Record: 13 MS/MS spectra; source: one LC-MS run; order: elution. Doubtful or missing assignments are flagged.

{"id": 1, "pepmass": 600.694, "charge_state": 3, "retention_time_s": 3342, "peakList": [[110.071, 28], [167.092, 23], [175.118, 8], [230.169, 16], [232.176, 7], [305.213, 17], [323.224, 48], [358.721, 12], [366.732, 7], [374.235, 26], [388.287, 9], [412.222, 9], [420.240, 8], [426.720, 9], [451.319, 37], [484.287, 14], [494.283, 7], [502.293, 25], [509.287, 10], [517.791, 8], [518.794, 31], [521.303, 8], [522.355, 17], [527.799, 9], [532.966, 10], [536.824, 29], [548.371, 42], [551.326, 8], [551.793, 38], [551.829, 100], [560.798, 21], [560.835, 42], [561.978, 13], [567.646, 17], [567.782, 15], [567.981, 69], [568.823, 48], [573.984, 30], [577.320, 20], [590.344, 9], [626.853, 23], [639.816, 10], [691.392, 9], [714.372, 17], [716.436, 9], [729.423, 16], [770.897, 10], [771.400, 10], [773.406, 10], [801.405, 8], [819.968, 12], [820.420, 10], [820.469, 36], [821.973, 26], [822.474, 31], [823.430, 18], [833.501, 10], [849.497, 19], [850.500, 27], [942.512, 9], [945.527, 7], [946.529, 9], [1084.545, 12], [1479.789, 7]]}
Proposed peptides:
#1 (+304.21)-DK(+304.21)DGEVPK(+304.21), 75%
#2 other, 25%
Measured neutral mass: 1799.060 Da
Ion assignments:
305.213,tag ion
420.240,b1
451.319,y1
484.287,b3^2
548.371,y2
577.320,b5^2
626.853,b6^2
833.501,y5

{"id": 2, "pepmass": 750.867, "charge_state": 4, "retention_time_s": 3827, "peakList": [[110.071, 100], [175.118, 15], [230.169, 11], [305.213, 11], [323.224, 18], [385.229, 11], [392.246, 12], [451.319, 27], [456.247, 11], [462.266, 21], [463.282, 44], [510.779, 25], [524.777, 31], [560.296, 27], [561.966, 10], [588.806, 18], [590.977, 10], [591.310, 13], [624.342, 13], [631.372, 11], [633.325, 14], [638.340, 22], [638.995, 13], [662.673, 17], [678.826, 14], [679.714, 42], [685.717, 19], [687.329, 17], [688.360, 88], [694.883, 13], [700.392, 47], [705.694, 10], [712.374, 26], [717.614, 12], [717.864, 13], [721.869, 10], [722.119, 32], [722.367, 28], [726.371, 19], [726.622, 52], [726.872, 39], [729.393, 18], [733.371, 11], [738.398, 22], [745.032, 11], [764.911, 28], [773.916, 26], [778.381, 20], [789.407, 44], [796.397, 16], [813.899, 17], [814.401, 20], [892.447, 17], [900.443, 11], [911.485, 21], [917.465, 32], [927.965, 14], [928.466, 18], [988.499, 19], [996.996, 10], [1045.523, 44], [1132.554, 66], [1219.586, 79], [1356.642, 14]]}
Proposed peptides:
#1 (+304.21)-SAPAS(+79.97)PNHAGVLSAHSSGAQTPESLSR, 98%
Calculated mass: 2999.4423 Da; Intensity explained: 70%; Cleavages seen: 17 of 26; Measured neutral mass: 2999.439 Da
Ion assignments:
110.071,immonium H
175.118,y1
305.213,tag ion
392.246,b1
462.266,y4
463.282,b2
524.777,b8-98^2
560.296,b9-98^2
588.806,b10-98^2
591.310,y5
631.372,b4
638.340,b11-98^2
678.826,y13^2
687.329,b11^2
688.360,y6
694.883,b12-98^2
700.392,b5-98
726.371,p-98^4
726.622,p-98^4 isotope
726.872,p-98^4 2nd isotope
738.398,b13-98^2
773.916,b14-98^2
778.381,b13-18^2
789.407,y7
813.899,b14-18^2
814.401,y16^2
892.447,y18^2
900.443,y8-17
911.485,b7-98
917.465,y8
927.965,y19^2
928.466,y19^2 isotope
988.499,y9
1045.523,y10
1132.554,y11
1219.586,y12
1356.642,y13

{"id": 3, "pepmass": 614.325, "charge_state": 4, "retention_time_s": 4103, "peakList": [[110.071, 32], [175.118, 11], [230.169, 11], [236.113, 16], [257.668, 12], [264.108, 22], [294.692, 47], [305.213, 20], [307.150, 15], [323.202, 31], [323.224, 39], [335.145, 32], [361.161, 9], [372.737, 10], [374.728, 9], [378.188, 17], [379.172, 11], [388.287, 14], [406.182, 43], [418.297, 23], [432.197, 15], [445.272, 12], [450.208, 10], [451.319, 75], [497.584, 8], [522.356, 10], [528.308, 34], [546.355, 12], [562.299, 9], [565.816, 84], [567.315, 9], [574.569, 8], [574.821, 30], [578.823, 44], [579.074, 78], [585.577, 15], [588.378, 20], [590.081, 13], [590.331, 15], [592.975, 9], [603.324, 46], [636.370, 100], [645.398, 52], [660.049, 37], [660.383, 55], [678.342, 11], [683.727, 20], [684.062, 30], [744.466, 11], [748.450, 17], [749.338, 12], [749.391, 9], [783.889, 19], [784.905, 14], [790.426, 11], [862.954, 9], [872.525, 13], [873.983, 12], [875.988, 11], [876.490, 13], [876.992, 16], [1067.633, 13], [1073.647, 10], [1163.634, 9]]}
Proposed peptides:
#1 (+304.21)-TS(+79.97)HAAPAATSGFVGAVGHK(+304.21), 50%
#2 (+304.21)-T(+79.97)SHAAPAATSGFVGAVGHK(+304.21), 10%
#3 other, 40%
Too few site-determining ions to place the modification firmly.
Measured neutral mass: 2453.271 Da
Ion assignments (top candidate):
110.071,immonium H
294.692,y2^2
305.213,tag ion
323.202,y3^2
372.737,y4^2
451.319,y1
588.378,y2
645.398,y3
744.466,y4
872.525,y6

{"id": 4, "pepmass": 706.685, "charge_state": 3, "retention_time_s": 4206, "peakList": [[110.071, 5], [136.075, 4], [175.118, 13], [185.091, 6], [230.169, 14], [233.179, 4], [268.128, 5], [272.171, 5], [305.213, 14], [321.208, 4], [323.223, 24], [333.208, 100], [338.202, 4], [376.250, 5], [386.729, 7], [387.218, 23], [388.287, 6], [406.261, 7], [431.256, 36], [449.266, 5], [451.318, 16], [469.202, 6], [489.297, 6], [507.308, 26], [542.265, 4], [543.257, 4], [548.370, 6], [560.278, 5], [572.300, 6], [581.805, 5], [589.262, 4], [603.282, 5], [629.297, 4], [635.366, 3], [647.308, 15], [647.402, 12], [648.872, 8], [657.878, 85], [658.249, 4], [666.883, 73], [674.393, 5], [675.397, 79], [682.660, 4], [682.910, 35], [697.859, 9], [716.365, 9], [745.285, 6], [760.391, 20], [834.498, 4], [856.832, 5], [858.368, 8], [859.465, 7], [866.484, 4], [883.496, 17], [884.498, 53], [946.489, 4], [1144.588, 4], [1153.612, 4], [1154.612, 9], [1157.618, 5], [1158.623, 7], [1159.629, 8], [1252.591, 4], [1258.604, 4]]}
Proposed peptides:
#1 (+304.21)-TTPAPSTNSVLSTS(+79.97)TNR, 50%
#2 (+304.21)-TTPAPSTNSVLSTST(+79.97)NR, 30%
#3 (+304.21)-TTPAPSTNSVLST(+79.97)STNR, 15%
Too few site-determining ions to place the modification firmly.
Measured neutral mass: 2117.033 Da
Ion assignments (top candidate):
175.118,y1
305.213,tag ion
406.261,b1
489.297,b2-18
507.308,b2
560.278,y5-98
647.308,y6-98
647.402,a4
658.249,y5
675.397,b4
745.285,y6
760.391,y7-98
858.368,y7
859.465,y8-98
946.489,y9-98

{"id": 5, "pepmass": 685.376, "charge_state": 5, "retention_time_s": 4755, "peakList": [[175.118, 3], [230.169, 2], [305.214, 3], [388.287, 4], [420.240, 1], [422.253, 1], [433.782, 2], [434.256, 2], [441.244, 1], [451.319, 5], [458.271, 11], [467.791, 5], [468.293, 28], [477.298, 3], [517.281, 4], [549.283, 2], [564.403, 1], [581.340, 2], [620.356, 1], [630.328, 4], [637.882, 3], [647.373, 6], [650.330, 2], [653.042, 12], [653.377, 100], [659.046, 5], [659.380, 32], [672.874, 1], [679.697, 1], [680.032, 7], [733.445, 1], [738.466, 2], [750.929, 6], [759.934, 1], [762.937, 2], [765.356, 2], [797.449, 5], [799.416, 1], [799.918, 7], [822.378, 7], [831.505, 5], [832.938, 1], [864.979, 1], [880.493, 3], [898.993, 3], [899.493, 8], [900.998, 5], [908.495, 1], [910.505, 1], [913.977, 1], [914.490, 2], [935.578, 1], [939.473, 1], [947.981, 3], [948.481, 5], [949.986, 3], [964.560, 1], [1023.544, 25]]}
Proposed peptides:
#1 (+304.21)-DETNGPANQK(+304.21)PVK(+304.21)S(+79.97)PESSIK(+304.21), 90%
Calculated mass: 3421.8600 Da; Intensity explained: 8%; Cleavages seen: 9 of 19; Measured neutral mass: 3421.844 Da
Ion assignments:
305.214,tag ion
420.240,b1
434.256,y5^2
451.319,y1
549.283,b2
564.403,y2
650.330,b3
733.445,y8-98^2
738.466,y4
831.505,y10-98^2
880.493,y10^2
964.560,y6

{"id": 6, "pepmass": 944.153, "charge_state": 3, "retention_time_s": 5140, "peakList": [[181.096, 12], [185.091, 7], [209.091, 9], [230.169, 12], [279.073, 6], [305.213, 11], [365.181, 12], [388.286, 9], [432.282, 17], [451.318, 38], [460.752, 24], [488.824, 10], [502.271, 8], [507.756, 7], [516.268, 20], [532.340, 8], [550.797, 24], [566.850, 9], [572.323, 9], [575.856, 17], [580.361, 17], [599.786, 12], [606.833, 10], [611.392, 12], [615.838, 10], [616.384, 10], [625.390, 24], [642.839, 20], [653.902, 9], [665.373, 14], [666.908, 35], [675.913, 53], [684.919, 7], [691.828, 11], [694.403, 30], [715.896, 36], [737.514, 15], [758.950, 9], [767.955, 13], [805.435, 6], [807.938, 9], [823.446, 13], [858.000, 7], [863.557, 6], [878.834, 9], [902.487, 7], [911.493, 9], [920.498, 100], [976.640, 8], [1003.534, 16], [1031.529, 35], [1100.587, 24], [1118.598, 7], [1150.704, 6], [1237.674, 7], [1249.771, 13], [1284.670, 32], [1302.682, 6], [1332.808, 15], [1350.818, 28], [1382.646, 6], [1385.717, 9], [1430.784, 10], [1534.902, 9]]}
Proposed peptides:
#1 (+304.21)-K(+304.21)GS(+79.97)LSSVTPSPT(+79.97)PENEK(+304.21), 98%
Calculated mass: 2829.4384 Da; Intensity explained: 73%; Cleavages seen: 8 of 16; Measured neutral mass: 2829.437 Da
Ion assignments:
185.091,internal-PS
279.073,internal-PT(+79.97)
305.213,tag ion
432.282,b3-98^2
451.318,y1
460.752,y5^2
488.824,b4-98^2
502.271,y6-98^2
532.340,b5-98^2
550.797,y7-98^2
572.323,b5-18^2
575.856,b6-98^2
580.361,y2
599.786,y7^2
615.838,b6-18^2
625.390,b7-98^2
642.839,y9-98^2
665.373,b7-18^2
675.913,b8-98^2
691.828,y9^2
694.403,y3
715.896,b8-18^2
737.514,b1
767.955,b10-98^2
805.435,y4-18
807.938,b10-18^2
823.446,y4
863.557,b3-98
902.487,y5-18
911.493,p-98^3
920.498,y5
976.640,b4-98
1003.534,y6-98
1100.587,y7-98
1150.704,b6-98
1249.771,b7-98
1284.670,y9-98
1350.818,b8-98
1382.646,y9
1385.717,y10-98
1430.784,b8-18
1534.902,b10-98

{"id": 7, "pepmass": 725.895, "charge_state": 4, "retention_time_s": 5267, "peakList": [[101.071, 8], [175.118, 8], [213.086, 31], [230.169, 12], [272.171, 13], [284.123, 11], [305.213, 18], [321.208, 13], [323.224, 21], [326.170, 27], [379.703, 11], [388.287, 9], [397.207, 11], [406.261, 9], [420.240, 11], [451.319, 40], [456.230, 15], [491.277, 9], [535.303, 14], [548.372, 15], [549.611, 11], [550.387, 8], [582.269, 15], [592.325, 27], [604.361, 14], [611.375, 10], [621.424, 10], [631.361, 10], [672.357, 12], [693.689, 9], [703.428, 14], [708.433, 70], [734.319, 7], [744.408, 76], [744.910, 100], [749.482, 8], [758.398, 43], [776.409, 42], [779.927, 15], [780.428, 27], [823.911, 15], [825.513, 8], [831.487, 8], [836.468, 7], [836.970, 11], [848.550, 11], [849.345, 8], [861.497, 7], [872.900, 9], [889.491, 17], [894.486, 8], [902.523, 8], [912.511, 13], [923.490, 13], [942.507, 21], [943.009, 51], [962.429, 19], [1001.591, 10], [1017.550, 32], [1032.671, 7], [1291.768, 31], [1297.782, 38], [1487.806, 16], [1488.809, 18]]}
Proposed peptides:
#1 (+304.21)-TEGPSLQPDLAPEEAAGTQRPK(+304.21), 99%
Calculated mass: 2899.5536 Da; Intensity explained: 51%; Cleavages seen: 12 of 21; Measured neutral mass: 2899.551 Da
Ion assignments:
101.071,immonium Q
284.123,internal-EGP
305.213,tag ion
326.170,internal-PDL
397.207,internal-PDLA
406.261,b1
451.319,y1
535.303,b2
548.372,y2
592.325,b3
631.361,y9^2
744.408,y11^2
744.910,y11^2 isotope
758.398,b5-18
776.409,b5
779.927,y12^2
780.428,y12^2 isotope
836.468,y13^2
836.970,y13^2 isotope
861.497,a6
889.491,b6
942.507,y15^2
1017.550,b7
1487.806,y11
1488.809,y11 isotope

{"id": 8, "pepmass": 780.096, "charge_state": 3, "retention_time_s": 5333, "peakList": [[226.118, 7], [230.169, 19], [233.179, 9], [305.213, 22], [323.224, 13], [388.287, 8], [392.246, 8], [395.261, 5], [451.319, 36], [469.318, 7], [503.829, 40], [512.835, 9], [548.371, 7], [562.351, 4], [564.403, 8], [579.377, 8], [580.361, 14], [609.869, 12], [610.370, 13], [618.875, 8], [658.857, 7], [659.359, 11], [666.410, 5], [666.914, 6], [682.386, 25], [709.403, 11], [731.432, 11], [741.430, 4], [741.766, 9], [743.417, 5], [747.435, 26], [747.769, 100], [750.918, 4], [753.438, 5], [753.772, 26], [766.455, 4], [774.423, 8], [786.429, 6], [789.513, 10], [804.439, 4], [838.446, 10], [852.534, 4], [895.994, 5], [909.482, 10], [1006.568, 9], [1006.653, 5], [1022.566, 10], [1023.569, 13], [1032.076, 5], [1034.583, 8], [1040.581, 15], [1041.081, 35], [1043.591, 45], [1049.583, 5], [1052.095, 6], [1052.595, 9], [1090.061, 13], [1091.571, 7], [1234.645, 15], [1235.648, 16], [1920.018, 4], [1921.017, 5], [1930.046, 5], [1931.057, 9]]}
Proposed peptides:
#1 (+304.21)-SLK(+304.21)S(+79.97)PDLAEEEK(+304.21), 99%
Calculated mass: 2337.2650 Da; Intensity explained: 39%; Cleavages seen: 9 of 11; Measured neutral mass: 2337.266 Da
Ion assignments:
305.213,tag ion
392.246,b1
451.319,y1
469.318,b3^2
503.829,b4-98^2
562.351,y2-18
580.361,y2
609.869,b6-98^2
610.370,b6-98^2 isotope
658.857,b6^2
659.359,b6^2 isotope
666.410,b7-98^2
666.914,b7-98^2 isotope
709.403,y3
747.435,p-98^3
750.918,b8^2
766.455,b9-98^2
774.423,p-17^3
838.446,y4
909.482,y5
1006.653,b4-98
1022.566,y6
1023.569,y6 isotope
1234.645,y8
1235.648,y8 isotope

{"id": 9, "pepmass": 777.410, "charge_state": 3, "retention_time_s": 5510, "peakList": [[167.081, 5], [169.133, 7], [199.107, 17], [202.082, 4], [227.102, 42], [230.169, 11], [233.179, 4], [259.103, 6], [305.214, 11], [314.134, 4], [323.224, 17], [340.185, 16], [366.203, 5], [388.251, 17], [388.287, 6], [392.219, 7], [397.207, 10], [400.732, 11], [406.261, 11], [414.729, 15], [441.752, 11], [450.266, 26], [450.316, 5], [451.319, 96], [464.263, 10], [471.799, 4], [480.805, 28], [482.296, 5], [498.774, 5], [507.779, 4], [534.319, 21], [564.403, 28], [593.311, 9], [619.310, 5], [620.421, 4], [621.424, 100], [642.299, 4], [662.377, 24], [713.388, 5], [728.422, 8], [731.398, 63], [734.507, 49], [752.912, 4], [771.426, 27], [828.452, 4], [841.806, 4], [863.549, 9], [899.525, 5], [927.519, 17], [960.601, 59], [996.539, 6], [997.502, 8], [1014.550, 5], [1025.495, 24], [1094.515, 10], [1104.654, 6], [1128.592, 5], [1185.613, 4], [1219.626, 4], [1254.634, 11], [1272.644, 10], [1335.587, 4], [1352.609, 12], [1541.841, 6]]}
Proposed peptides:
#1 (+304.21)-TQQS(+79.97)PVSNGSPELGIK(+304.21), 99%
Calculated mass: 2329.2176 Da; Intensity explained: 72%; Cleavages seen: 11 of 15; Measured neutral mass: 2329.208 Da
Ion assignments:
199.107,internal-PE-28
202.082,internal-SN
227.102,internal-PE
259.103,internal-SNG
305.214,tag ion
314.134,internal-SPE
340.185,internal-PEL
397.207,internal-PELG
406.261,b1
451.319,y1
471.799,y6-18^2
480.805,y6^2
534.319,b2
564.403,y2
621.424,y3
662.377,b3
731.398,b4-98
734.507,y4
828.452,b5-98
863.549,y5
927.519,b6-98
960.601,y6
997.502,a6
1014.550,b7-98
1025.495,b6
1094.515,b7-18
1104.654,y8
1128.592,b8-98
1185.613,b9-98
1272.644,b10-98
1352.609,b10-18

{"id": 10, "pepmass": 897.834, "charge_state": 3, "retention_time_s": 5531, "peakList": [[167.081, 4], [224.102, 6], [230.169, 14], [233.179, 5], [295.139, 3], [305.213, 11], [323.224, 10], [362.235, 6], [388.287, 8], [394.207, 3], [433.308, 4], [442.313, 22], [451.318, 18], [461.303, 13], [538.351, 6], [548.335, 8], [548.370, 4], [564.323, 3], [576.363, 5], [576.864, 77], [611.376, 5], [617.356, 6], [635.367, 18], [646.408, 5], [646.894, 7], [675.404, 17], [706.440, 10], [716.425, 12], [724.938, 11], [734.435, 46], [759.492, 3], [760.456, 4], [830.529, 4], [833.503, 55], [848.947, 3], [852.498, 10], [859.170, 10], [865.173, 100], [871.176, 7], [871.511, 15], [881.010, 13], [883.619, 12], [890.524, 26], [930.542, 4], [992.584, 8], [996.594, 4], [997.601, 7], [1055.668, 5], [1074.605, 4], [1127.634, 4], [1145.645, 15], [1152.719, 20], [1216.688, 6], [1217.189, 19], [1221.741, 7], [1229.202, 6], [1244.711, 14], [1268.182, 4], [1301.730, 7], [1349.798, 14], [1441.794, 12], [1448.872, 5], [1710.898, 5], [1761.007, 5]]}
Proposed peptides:
#1 (+304.21)-GVSSVVGPSAVGAS(+79.97)PGDK(+304.21)K(+304.21), 99%
Calculated mass: 2690.4826 Da; Intensity explained: 79%; Cleavages seen: 15 of 18; Measured neutral mass: 2690.480 Da
Ion assignments:
305.213,tag ion
362.235,b1
433.308,a2
442.313,y2^2
451.318,y1
461.303,b2
548.335,b3
576.864,y5^2
611.376,y6-98^2
617.356,b4-18
635.367,b4
646.894,y7-98^2
675.404,y8-98^2
706.440,a5
716.425,b5-18
724.938,y9-98^2
734.435,b5
760.456,y10-98^2
833.503,b6
852.498,y12-98^2
865.173,p-98^3
881.010,y13-98^2
883.619,y2
890.524,b7
930.542,y14-98^2
1055.668,y4
1074.605,b9
1127.634,b10-18
1145.645,b10
1152.719,y5
1221.741,y6-98
1244.711,b11
1301.730,b12
1349.798,y8-98
1441.794,b14-98
1448.872,y9-98
1710.898,b17-98
1761.007,y13-98

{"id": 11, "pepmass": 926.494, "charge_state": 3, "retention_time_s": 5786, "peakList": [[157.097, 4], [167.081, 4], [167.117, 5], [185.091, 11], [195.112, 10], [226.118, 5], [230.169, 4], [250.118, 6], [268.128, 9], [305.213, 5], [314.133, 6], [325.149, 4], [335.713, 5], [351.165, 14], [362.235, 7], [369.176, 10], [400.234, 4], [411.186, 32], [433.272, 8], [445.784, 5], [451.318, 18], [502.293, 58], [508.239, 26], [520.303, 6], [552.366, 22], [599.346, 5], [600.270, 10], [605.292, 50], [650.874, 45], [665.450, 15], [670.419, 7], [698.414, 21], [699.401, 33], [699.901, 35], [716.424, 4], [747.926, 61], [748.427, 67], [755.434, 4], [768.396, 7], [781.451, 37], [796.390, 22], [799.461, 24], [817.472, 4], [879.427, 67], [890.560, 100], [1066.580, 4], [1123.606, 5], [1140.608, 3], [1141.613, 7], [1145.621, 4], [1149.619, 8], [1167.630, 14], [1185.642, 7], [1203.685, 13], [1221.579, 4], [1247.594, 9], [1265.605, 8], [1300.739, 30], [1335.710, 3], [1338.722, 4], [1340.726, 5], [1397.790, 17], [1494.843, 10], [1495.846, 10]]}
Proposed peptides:
#1 (+304.21)-GAS(+79.97)PVTPSTTPPPPTDPQLTK(+304.21), 99%
Calculated mass: 2776.4545 Da; Intensity explained: 82%; Cleavages seen: 12 of 20; Measured neutral mass: 2776.460 Da
Ion assignments:
157.097,internal-PS-28
167.081,internal-PS-18
167.117,internal-PP-28
185.091,internal-PS
195.112,internal-PP
226.118,internal-PQ
305.213,tag ion
314.133,internal-PTD
362.235,b1
411.186,internal-PPTD
433.272,b2
445.784,y5^2
451.318,y1
502.293,b3-98
508.239,internal-PPPTD
552.366,y2
599.346,b4-98
600.270,b3
605.292,internal-PPPPTD
650.874,y9^2
665.450,y3
698.414,b5-98
699.401,y10^2
699.901,y10^2 isotope
747.926,y11^2
748.427,y11^2 isotope
768.396,a5
796.390,b5
799.461,b6-98
879.427,b6-18
890.560,y5
1185.642,b10-98
1203.685,y8
1265.605,b10-18
1300.739,y9
1397.790,y10
1494.843,y11
1495.846,y11 isotope

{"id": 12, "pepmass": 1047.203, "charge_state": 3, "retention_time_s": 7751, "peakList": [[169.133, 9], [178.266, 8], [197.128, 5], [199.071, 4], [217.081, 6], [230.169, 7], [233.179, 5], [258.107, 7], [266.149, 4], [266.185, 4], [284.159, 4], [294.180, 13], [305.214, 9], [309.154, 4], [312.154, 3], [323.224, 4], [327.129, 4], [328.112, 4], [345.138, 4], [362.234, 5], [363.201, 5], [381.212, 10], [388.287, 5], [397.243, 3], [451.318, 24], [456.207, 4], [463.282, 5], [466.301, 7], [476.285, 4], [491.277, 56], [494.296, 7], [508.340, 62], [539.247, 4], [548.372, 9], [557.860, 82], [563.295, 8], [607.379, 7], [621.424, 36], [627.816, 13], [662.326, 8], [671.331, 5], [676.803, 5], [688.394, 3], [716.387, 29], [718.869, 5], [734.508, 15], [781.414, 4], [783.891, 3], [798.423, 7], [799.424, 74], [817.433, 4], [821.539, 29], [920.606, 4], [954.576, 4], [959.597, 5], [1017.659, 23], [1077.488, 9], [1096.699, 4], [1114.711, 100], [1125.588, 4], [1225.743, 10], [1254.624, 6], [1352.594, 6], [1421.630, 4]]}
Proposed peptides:
#1 (+304.21)-GEPQT(+79.97)PTQESLESEQPPVSLLGK(+304.21), 75%
#2 (+304.21)-GEPQTPT(+79.97)QESLESEQPPVSLLGK(+304.21), 20%
Too few site-determining ions to place the modification firmly.
Measured neutral mass: 3138.587 Da
Ion assignments (top candidate):
169.133,internal-PV-28
197.128,internal-PV
199.071,internal-ES-18
217.081,internal-ES
258.107,internal-QE
266.149,internal-PVS-18
284.159,internal-PVS
294.180,internal-PPV
305.214,tag ion
327.129,internal-QES-18
345.138,internal-QES
362.234,b1
381.212,internal-PPVS
397.243,internal-PVSL
451.318,y1
456.207,internal-PTQE
463.282,a2
491.277,b2
494.296,internal-PPVSL
508.340,y2
557.860,y8^2
607.379,internal-PPVSLL
621.424,y3
688.394,a4
716.387,b4
734.508,y4
799.424,b5-98
821.539,y5
920.606,y6
1017.659,y7
1077.488,b7-18
1096.699,y8-18
1114.711,y8
1125.588,b8-98
1225.743,y9-17
1254.624,b9-98
1352.594,b9
1421.630,b10-18

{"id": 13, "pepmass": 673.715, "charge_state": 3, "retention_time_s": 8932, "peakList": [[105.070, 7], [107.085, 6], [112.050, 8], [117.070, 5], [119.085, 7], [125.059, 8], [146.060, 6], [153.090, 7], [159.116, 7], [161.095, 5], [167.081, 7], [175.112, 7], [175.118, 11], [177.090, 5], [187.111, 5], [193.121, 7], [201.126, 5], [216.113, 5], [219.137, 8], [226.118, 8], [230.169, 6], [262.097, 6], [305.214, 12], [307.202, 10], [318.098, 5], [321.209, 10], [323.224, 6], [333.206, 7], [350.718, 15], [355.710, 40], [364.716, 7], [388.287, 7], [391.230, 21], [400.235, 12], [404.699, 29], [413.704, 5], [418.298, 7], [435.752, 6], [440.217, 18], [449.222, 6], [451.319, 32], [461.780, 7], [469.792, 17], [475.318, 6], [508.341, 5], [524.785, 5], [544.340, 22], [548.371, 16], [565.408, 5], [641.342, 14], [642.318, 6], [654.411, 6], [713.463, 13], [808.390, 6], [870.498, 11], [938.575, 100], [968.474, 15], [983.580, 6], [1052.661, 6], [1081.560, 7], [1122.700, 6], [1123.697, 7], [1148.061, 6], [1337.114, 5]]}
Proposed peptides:
#1 (+304.21)-GLS(+79.97)PSAALPQAQLLLR, 90%
Calculated mass: 2018.1250 Da; Intensity explained: 35%; Cleavages seen: 7 of 15; Measured neutral mass: 2018.123 Da
Ion assignments:
175.118,y1
305.214,tag ion
469.792,y8^2
475.318,b2
544.340,b3-98
642.318,b3
713.463,y6
808.390,b5-18
870.498,b7-98
938.575,y8
968.474,b7
983.580,b8-98
1081.560,b8
1122.700,y10
1123.697,y10 isotope

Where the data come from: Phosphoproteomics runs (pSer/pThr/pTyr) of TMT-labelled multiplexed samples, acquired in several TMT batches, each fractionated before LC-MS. The sample: fraction: 1. Proteins were cut into peptides with trypsin. Acquired with HCD fragmentation.